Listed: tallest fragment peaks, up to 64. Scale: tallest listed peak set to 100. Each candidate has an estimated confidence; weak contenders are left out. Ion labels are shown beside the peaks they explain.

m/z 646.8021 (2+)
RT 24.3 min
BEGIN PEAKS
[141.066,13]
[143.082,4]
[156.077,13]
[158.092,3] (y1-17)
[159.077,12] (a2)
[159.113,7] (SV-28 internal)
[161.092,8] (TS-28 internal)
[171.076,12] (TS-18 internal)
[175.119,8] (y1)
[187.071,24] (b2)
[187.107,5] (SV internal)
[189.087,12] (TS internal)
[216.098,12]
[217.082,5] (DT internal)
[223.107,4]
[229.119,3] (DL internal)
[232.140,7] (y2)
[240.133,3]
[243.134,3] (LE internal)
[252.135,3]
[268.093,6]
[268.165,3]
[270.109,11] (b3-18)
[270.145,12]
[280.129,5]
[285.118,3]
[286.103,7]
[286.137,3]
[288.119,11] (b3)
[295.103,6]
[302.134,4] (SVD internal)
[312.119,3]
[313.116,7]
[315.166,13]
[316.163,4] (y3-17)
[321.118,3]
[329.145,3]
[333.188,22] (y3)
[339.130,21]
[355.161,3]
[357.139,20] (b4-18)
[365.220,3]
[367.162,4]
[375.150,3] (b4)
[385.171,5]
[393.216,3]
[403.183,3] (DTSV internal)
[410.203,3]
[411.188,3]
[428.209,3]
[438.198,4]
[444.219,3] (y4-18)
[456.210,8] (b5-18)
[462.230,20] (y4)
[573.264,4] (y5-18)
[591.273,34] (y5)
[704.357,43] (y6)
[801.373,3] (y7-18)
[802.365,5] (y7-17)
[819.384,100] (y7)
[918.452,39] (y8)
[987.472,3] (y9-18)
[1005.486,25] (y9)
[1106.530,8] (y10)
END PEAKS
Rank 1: ADTSVDLEETGR
Confidence: 0.99
Could also be: none close
Modified residues: none
Elemental formula: C51H85N15O24
Calculated monoisotopic mass: 1291.5892 Da
Explained intensity: 73%
Backbone bonds with an ion: 10 of 11
Protein match: ATP synthase F(1) complex subunit alpha, mitochondrial (Atp5f1a, Q03265)
Residues: 62-73
Neutral mass: 1291.590 Da
Residues the ladder does not order: A1-D2

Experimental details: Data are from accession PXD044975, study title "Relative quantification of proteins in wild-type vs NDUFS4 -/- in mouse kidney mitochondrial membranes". Source organism: Mus musculus. The study examines how loss of complex I subunit NDUFS4, in a mouse model of Leigh syndrome, affects complex I structure, assembly and function. This dataset gives label-free relative quantification of proteins in kidney mitochondrial membranes from wild-type and ndufs4 knockout littermates, with repeated injections of one sample per genotype. The sample: material: kidney mitochondrial membranes; genotype: Ndufs4 knockout (-/-); health: Leigh syndrome model; time: age 4-5 weeks. Proteolysis was carried out with trypsin. Fragment spectra were generated by HCD and measured on Q Exactive HF.